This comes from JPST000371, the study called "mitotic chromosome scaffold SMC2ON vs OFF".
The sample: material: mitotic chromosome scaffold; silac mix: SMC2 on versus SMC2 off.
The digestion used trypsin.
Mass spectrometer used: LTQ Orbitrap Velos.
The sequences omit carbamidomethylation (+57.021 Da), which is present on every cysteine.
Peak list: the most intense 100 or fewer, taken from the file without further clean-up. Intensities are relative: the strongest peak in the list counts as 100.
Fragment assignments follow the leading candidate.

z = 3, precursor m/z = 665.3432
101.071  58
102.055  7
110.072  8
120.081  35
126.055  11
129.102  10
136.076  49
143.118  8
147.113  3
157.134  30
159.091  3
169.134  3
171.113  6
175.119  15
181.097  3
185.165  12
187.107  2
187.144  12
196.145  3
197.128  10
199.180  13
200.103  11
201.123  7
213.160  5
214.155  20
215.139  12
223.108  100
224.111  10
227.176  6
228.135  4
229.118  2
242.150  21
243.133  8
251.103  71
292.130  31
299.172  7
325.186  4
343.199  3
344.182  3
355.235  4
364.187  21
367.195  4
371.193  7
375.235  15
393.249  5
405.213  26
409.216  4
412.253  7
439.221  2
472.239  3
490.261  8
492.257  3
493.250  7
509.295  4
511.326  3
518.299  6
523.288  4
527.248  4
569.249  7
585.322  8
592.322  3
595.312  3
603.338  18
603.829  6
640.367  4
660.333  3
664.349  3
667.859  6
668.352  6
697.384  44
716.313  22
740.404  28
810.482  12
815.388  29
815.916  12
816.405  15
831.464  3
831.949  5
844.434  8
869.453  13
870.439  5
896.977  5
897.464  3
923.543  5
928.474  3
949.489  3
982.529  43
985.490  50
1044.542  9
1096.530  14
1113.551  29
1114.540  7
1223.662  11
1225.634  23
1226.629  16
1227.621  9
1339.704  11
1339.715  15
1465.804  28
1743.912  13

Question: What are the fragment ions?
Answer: 409.216 y3 +HSR[Label:13C(6)15N(4)] | 569.249 y4 +C | 716.313 y5 +F | 815.388 y6 +V | 928.474 y7 +I | 985.490 y8 +G | 493.250 y8++ | 1113.551 y9 +Q | 1339.715 y11 +IL | 815.916 y13++ +YQ | 1743.912 y14 +L | 251.103 b2 +SY | 364.187 b3 +L | 527.248 b4 +Y | 1096.530 y9-NH3 | 223.108 a2 | 299.172 LQG internal | 355.235 QIL internal | 405.213 LYQ internal | 412.253 ILQG internal | 518.299 LYQI internal | 101.071 Imm-Q | 110.072 Imm-H | 120.081 Imm-F | 136.076 Imm-Y | 224.111 a2 isotope

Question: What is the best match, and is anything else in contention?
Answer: SYLYQILQGIVFCHSR[Label:13C(6)15N(4)] (99%)

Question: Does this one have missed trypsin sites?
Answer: Missed cleavages: none.